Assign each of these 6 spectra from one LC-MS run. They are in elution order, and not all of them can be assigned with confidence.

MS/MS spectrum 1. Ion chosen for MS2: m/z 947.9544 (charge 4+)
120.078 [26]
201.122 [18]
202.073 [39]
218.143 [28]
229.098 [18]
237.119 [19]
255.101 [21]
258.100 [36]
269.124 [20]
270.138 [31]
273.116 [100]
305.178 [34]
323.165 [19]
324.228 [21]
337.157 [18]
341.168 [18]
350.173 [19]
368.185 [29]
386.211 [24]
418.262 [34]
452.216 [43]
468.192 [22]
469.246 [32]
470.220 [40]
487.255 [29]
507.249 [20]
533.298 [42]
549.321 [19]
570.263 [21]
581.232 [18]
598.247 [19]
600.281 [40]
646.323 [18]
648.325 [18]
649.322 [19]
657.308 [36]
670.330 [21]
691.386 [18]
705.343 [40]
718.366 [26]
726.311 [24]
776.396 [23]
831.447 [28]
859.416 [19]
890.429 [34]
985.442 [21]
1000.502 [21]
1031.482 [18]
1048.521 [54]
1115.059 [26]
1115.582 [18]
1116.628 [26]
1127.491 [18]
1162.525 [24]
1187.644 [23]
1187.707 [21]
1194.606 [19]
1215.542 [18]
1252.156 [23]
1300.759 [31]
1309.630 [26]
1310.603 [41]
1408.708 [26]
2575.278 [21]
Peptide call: QASVTMGPSGNGGAAGAFLDAALAQHVFNSANAGN(+0.98)DLSAK
Assignment confidence: probable, 90%
Bonds covered: 14 of 39
Protein: Hop family adhesin AlpB (alpB, A0A7K1P1C6)
Organism: Helicobacter pylori
Fragment ions: [(120.078, "F immonium"), (201.122, "y2-17"), (269.124, "b3-18"), (305.178, "y3"), (368.185, "b4-18"), (386.211, "b4"), (418.262, "y4"), (469.246, "b5-18"), (470.220, "b5-17"), (487.255, "b5"), (533.298, "y5"), (600.281, "b6-18"), (648.325, "y6"), (657.308, "b7-18"), (705.343, "y7"), (776.396, "y8"), (859.416, "b9"), (890.429, "y9"), (1000.502, "y20(2+)"), (1031.482, "y11-17"), (1127.491, "b13-17"), (1162.525, "y12"), (1215.542, "b14"), (1309.630, "y13")]

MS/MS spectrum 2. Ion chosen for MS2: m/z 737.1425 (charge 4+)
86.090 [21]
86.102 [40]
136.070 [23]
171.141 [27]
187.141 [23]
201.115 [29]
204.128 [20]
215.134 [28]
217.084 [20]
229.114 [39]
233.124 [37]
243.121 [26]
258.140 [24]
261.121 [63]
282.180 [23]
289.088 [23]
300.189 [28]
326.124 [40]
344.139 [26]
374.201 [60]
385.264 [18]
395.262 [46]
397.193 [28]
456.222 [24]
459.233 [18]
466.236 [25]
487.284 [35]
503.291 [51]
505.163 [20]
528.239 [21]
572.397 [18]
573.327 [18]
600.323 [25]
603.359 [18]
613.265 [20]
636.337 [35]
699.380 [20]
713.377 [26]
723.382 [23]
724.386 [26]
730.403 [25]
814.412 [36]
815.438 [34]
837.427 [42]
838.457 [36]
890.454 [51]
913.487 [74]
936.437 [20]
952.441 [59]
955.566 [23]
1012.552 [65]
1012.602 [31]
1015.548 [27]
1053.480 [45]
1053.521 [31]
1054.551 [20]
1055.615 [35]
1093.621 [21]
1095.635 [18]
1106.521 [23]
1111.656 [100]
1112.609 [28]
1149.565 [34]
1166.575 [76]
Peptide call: VVTLIGK(+57.02)DEVPYLILETDC(+57.02)QVGDIAK
Assignment confidence: outside chance, 15%
Other contenders: VVTLIGKDE(+57.02)VPYLILETDC(+57.02)QVGDIAK (outside chance, 10%); VVTLIGKD(+57.02)EVPYLILETDC(+57.02)QVGDIAK (outside chance, 10%)
The doubt is over which residue is modified.
Fragment ions (best match): [(282.180, "b3-18"), (300.189, "b3"), (395.262, "b4-18"), (503.291, "y5"), (713.377, "y7-17"), (730.403, "y7"), (890.454, "y8"), (1012.552, "b9"), (1093.621, "b10-18"), (1106.521, "y10"), (1111.656, "b10")]

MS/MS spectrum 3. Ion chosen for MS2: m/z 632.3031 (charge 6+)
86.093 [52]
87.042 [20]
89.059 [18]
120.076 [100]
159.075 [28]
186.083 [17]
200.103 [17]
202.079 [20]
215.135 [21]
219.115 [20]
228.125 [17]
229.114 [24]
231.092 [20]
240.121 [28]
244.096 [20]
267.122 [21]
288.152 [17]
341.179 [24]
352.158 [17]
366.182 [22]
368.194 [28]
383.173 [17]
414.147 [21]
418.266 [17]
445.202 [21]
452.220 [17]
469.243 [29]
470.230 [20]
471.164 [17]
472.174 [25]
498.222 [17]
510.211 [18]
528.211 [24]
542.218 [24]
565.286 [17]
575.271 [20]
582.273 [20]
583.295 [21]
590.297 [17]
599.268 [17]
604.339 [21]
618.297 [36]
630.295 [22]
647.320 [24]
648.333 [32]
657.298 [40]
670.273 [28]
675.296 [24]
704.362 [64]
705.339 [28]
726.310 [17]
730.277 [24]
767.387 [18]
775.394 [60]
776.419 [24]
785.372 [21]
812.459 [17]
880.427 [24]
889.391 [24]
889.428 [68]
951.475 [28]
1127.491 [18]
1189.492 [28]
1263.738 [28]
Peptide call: QASVTMGPSGN(+0.98)GGAAGAFLDAALAQHVFNSANAGNDLSAK
Assignment confidence: uncertain, 40%
Other contenders: QASVTMGPSGNGGAAGAFLDAALAQHVFN(+0.98)SANAGNDLSAK (outside chance, 5%); QASVTMGPSGNGGAAGAFLDAALAQHVFNSANAGNDLSAK picked at isotope +1 (outside chance, 5%)
Either deamidation, or the instrument picked a heavier isotope.
Fragment ions (best match): [(86.093, "L/I immonium"), (200.103, "b2"), (288.152, "y3-17"), (368.194, "b4-18"), (418.266, "y4"), (469.243, "b5-18"), (470.230, "b5-17"), (590.297, "a6"), (618.297, "b6"), (657.298, "b7-18"), (704.362, "y7"), (705.339, "y21(3+)"), (775.394, "y8"), (889.428, "y9"), (1127.491, "b13-18")]

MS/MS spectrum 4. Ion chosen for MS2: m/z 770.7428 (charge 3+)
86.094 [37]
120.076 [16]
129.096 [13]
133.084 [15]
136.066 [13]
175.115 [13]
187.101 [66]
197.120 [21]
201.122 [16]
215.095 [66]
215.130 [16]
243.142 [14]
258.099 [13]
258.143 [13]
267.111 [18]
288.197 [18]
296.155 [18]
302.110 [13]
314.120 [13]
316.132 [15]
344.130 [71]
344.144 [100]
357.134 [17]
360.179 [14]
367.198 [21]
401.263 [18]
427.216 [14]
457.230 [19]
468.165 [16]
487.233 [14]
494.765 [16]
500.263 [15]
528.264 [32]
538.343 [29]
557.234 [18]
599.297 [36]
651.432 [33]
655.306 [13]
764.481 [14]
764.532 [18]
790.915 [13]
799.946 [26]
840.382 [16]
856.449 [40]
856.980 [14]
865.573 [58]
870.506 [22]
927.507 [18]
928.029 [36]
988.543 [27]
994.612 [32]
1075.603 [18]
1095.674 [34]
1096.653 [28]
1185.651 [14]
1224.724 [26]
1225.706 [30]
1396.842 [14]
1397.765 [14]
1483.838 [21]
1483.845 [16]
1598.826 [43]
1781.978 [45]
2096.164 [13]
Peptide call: DVEIAAIN(+0.98)STAETETLLHLIR
Assignment confidence: uncertain, 50%
Fragment ions: [(86.094, "L/I immonium"), (288.197, "y2"), (344.144, "b3"), (457.230, "b4"), (528.264, "b5"), (538.343, "y4"), (599.297, "b6"), (651.432, "y5"), (790.915, "y14-18(2+)"), (856.449, "y15(2+)"), (865.573, "y7"), (927.507, "y17(2+)"), (994.612, "y8"), (1095.674, "y9"), (1483.838, "y13"), (1598.826, "y14"), (2096.164, "y19")]

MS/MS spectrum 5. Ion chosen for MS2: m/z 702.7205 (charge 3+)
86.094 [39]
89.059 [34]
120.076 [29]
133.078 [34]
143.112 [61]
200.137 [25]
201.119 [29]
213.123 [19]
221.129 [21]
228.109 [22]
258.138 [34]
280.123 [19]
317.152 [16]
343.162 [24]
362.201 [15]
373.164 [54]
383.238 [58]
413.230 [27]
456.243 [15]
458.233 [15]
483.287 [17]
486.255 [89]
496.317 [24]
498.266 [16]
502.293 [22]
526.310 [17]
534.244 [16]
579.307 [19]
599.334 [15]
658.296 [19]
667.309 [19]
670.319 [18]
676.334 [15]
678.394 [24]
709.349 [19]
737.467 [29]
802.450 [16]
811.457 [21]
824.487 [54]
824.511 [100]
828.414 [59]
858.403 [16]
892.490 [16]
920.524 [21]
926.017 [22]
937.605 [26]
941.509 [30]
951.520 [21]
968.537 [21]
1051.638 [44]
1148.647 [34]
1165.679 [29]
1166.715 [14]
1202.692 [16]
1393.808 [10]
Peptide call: (+57.02)-ISDILNDINNISLQLHVK
Assignment confidence: probable, 90%
Bonds covered: 11 of 17
Protein: Serine hydroxymethyltransferase (glyA, A0A7K1NY42)
Organism: Helicobacter pylori
Fragment ions: [(86.094, "L/I immonium"), (343.162, "int(LND)"), (373.164, "b3"), (383.238, "y3"), (456.243, "int(DILN)"), (486.255, "b4"), (496.317, "y4"), (526.310, "y9(2+)"), (599.334, "b5"), (737.467, "y6"), (802.450, "y14-17(2+)"), (824.487, "y7"), (828.414, "b7"), (941.509, "b8"), (968.537, "y17(2+)"), (1051.638, "y9"), (1148.647, "y10-17"), (1165.679, "y10")]

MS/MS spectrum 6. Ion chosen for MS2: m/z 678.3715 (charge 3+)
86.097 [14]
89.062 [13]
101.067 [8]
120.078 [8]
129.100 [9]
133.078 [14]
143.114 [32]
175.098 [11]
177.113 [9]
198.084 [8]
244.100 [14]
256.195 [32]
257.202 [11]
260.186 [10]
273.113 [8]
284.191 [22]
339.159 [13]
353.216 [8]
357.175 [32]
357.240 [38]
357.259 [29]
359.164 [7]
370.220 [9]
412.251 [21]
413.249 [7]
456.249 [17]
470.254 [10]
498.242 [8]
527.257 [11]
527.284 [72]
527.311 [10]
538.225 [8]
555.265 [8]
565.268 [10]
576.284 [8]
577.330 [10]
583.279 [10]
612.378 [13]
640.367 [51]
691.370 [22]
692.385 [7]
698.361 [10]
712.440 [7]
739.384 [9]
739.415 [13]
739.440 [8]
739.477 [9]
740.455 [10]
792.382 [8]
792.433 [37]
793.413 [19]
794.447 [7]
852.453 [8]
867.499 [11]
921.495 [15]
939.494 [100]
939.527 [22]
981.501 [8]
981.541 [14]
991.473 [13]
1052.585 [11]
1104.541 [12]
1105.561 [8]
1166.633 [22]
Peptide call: (+57.02)-IIQDLVQNIFTNGYPLK
Assignment confidence: favoured, 75%
Fragment ions: [(86.097, "L/I immonium"), (284.191, "b2"), (412.251, "b3"), (456.249, "int(QDLV)"), (470.254, "y8(2+)"), (527.284, "b4"), (577.330, "y5"), (612.378, "a5"), (640.367, "b5"), (691.370, "y6"), (739.440, "b6"), (792.433, "y7"), (867.499, "b7"), (921.495, "y8-18"), (939.494, "y8"), (981.541, "b8"), (1052.585, "y9"), (1166.633, "y10")]

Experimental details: The study profiles the whole proteomes of 7 Helicobacter pylori strains by LC-MS/MS. It searches the data against a non-redundant tryptic peptide database built from 52 sequenced H. pylori genomes, so that strains without a sequenced genome can also be analysed. Strains are clustered by proteome profile and compared with genome-based clustering, and phosphorylation sites are identified. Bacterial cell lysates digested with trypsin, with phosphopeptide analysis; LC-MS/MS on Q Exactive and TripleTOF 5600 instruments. Recorded for this sample: organism: Helicobacter pylori. The protease used was trypsin.